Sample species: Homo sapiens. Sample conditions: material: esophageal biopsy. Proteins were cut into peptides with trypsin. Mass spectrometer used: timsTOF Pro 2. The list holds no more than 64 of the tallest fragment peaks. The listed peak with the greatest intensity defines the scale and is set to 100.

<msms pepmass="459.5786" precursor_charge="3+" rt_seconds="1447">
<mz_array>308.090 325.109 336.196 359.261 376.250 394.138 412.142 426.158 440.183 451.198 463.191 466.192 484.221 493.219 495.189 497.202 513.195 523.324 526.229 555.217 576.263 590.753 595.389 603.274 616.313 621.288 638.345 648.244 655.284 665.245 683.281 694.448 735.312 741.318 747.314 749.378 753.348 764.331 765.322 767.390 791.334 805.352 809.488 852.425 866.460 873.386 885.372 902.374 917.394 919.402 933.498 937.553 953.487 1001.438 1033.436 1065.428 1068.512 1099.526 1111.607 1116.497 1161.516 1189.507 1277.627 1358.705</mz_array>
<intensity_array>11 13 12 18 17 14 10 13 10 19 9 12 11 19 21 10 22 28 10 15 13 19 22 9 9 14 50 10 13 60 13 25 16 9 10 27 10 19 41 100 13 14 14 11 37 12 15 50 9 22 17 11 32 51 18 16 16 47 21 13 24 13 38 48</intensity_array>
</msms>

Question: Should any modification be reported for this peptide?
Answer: None to report.

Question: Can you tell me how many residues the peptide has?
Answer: Length: 12 residues.

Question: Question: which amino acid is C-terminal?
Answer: Lysine, written K.

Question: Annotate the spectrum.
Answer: y3 = 359.26, b4 = 440.18, b8-H2O^2 = 451.20, y5 = 595.39, y11-NH3^2 = 616.31, b6 = 683.28, y6 = 694.45, b7-H2O = 764.33, b7-NH3 = 765.32, y7 = 809.49, b8-NH3 = 902.37, b8 = 919.40, y8 = 937.55, b9-NH3 = 1001.44, b10-H2O = 1099.53, y10 = 1111.61

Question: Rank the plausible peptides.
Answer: QHSSQDVHVVLK [0.99]

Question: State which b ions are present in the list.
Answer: b4, b6 and b8.